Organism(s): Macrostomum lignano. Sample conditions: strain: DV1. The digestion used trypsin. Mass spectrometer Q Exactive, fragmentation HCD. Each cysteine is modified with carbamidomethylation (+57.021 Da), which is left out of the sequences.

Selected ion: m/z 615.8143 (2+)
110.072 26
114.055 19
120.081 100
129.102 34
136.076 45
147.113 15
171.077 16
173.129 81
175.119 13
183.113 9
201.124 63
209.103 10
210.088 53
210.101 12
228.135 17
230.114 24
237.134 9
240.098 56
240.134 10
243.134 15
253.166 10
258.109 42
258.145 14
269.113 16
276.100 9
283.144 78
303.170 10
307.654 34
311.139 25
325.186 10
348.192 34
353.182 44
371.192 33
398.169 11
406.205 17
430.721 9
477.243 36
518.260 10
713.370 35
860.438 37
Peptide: (+42.01)-AGSLFVHASGSR (confident)
Modifications: acetylation on the N-terminus
Elemental formula: C53H83N17O17
Mass error: -1.0 ppm
Measured neutral mass: 1229.614 Da
Order not fixed by the main ion series: S9-S11
Ions assigned:
110.072 26 H immonium
114.055 19 b1
120.081 100 F immonium
129.102 34 unknown
136.076 45 unknown
147.113 15 unknown
171.077 16 b2
173.129 81 internal SL-CO
175.119 13 y1
183.113 9 internal SL-H2O
201.124 63 internal SL
209.103 10 internal HA
210.088 53 unknown
210.101 12 unknown
228.135 17 unknown
230.114 24 a3
237.134 9 internal VH
240.098 56 b3-H2O
240.134 10 internal GSL-H2O
243.134 15 unknown
253.166 10 unknown
258.109 42 b3
258.145 14 internal GSL
269.113 16 unknown
276.100 9 unknown
283.144 78 unknown
303.170 10 unknown
307.654 34 y6++
311.139 25 unknown
325.186 10 unknown
348.192 34 internal SLF
353.182 44 b4-H2O
371.192 33 b4
398.169 11 unknown
406.205 17 y4
430.721 9 y8++
477.243 36 y5
518.260 10 b5
713.370 35 y7
860.438 37 y8